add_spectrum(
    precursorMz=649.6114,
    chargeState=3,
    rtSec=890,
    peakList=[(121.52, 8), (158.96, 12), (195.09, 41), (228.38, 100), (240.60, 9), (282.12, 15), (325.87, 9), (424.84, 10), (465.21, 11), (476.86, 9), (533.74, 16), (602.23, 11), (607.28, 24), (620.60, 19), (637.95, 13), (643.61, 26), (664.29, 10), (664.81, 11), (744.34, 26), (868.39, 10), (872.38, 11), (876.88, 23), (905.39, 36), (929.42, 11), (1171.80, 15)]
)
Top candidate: HGSGSGHSSSHGQHGSGSGRS, high
PTMs: none; Molecular formula: C73H111N33O31; Monoisotopic mass: 1945.8124 Da; Mass error: -0.0 ppm; Intensity explained: 49%; Bond coverage: 8 of 20; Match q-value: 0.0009; From protein: Hornerin (HRNR, Q86YZ3); Protein positions: 2188-2208; Taxon: Homo sapiens; Termini: one end was not made by the enzyme; Order not fixed by the main ion series: G4-H7, G12-Q13, G15-S21
Peak identities:
607.28  y7
744.34  y8
929.42  y10
465.21  y10 2+
533.74  y11 2+
664.29  y14 2+
876.88  y19 2+
905.39  y20 2+
195.09  b2
282.12  b3
643.61  precursor-H2O 3+

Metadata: Species listed for the study: Homo sapiens and Mus musculus. The study identifies protein partners of endogenous LINE-1 ORF1p in differentiated dopaminergic neurons (human LUHMES and mouse MN9D) by immunoprecipitation with ORF1p antibodies versus rabbit IgG control, followed by quantitative LC-MS/MS. Sample conditions: material: differentiated dopaminergic neurons. Proteins were cut into peptides with trypsin. Acquired on Orbitrap Exploris 480 with HCD.